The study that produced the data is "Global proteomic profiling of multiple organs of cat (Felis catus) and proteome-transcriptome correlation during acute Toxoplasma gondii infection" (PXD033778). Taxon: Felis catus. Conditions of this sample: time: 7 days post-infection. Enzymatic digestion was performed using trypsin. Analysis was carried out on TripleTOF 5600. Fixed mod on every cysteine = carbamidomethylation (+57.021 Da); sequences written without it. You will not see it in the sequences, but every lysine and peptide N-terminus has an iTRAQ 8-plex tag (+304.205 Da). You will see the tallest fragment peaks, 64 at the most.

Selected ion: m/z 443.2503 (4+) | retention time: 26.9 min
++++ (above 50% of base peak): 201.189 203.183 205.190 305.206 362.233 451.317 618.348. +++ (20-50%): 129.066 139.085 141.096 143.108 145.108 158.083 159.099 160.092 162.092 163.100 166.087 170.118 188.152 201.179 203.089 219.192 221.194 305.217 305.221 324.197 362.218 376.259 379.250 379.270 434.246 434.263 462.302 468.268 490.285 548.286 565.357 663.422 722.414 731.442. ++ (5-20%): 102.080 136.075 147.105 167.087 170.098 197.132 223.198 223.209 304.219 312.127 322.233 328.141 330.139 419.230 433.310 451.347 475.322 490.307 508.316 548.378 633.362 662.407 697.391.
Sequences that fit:
* GQQLVMM(+15.99)PNK, probability 50%
* GQQLVM(+15.99)MPNK, probability 50%
The fragments leave the site open.
Measured neutral mass: 1768.972 Da
Peaks accounted for, taking the likeliest candidate: b1 at 362.233 | y1 at 451.317 | b3 at 618.348 | b2 at 490.285 | y2 at 565.357 | a2 at 462.302 | b4 at 731.442 | y3 at 662.407